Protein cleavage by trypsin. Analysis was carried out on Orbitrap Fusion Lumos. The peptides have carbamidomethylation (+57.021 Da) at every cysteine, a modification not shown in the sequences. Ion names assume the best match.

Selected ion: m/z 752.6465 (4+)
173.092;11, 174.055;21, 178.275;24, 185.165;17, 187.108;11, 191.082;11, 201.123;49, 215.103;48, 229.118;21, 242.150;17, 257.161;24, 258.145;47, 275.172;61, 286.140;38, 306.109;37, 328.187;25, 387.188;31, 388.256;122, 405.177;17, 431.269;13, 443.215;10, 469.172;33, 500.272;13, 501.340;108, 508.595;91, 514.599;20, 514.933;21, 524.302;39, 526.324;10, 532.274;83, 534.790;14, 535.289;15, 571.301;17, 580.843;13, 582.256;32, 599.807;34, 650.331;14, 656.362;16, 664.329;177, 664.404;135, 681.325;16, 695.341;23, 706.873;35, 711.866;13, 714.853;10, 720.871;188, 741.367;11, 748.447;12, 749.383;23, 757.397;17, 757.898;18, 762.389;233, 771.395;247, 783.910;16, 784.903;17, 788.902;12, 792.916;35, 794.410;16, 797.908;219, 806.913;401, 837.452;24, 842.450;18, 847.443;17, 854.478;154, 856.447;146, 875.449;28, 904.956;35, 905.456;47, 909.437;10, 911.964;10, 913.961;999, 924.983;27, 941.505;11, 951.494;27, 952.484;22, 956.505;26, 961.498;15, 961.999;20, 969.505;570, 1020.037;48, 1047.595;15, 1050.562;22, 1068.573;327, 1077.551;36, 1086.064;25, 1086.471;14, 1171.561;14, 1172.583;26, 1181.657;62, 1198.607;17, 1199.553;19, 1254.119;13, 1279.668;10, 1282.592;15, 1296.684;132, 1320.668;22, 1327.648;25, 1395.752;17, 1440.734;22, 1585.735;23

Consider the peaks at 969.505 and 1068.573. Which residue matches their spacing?
Between the peaks lies a gap of 99.068, matching valine (V), for which the residue mass is 99.068.

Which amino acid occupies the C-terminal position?
Lysine, symbol K.

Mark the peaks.
275.172  y2 +QK
388.256  y3 +L
501.340  y4 +L
664.404  y5 +Y
854.478  y6 +W[Trp->Kynurenin]
969.505  y7 +D
1068.573  y8 +V
534.790  y8^2+
1181.657  y9 +I
1296.684  y10 +D
1395.752  y11 +V
656.362  b6
941.505  b8 +RE
535.289  b10^2+ +GA
1198.607  b11 +E
599.807  b11^2+
1327.648  b12 +E
664.329  b12^2+
1440.734  b13 +L
720.871  b13^2+
771.395  b14^2+ +T
514.599  b14^3+
806.913  b15^2+ +A
856.447  b16^2+ +V
571.301  b16^3+
913.961  b17^2+ +D
1020.037  b19^2+ +IV
1077.551  b20^2+ +D
1172.583  b21^2+ +W[Trp->Kynurenin]
1254.119  b22^2+ +Y
257.161  y2-H2O
258.145  y2-NH3
837.452  y6-NH3
951.494  y7-H2O
952.484  y7-NH3
1050.562  y8-H2O
1279.668  y10-NH3
711.866  b13-H2O^2+
762.389  b14-H2O^2+
797.908  b15-H2O^2+
847.443  b16-H2O^2+
904.956  b17-H2O^2+
905.456  b17-NH3^2+
961.498  b18-H2O^2+
961.999  b18-NH3^2+
173.092  internal TA
187.108  internal VD-CO
201.123  internal EV-CO
215.103  internal VD
229.118  internal EV
242.150  internal LQ
286.140  internal AVD
306.109  internal DW[Trp->Kynurenin]
328.187  internal VDI
387.188  internal TAVD
405.177  internal VDW[Trp->Kynurenin]
443.215  internal AEEL
469.172  internal DW[Trp->Kynurenin]Y
582.256  internal DW[Trp->Kynurenin]YL
514.933  b14^3+ isotope

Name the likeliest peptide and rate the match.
{"KIAEVDREGAEELTAVDIVDW[Trp->Kynurenin]YLLQK": 0.90}